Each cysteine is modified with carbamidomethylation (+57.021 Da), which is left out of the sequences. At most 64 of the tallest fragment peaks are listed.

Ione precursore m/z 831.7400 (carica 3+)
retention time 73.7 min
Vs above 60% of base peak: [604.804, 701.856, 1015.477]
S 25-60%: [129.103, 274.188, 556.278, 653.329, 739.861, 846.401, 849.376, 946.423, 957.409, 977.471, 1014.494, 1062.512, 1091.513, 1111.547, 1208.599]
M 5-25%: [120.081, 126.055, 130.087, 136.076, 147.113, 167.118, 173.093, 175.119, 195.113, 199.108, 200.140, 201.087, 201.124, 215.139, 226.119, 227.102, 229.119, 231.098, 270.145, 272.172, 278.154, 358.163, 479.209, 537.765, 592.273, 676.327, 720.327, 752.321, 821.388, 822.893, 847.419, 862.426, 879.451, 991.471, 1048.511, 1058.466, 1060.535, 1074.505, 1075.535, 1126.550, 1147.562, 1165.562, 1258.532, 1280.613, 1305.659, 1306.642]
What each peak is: [(147.11, "y1 +K"), (278.15, "y2 +M"), (846.40, "y7"), (1014.49, "y9 +PA"), (1111.55, "y10 +P"), (556.28, "y10^2"), (1208.60, "y11 +P"), (604.80, "y11^2"), (1305.66, "y12 +P"), (653.33, "y12^2"), (701.86, "y13^2 +P"), (1091.51, "b11"), (129.10, "y1-18"), (130.09, "y1-17"), (226.12, "b2-17")]
Best match: (+43.01)-AKPPPGGGEQEPPPPPAPQDVEMK
Reliability: good, 90%
Alternatives: none close
Mods: carbamylation on the N-terminus
Formula: C109H169N29O36S
Precursor neutral mass: 2492.198 Da
Residues the ladder does not order: A1-E11, P16-A17, P18-E22

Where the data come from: Sampled organism(s): Homo sapiens. Sample conditions: run type: fraction series; strain: HEK293; material: cells; dose: 250 µg peptide; fraction: 02. The protease here was trypsin. Dissociation method: HCD.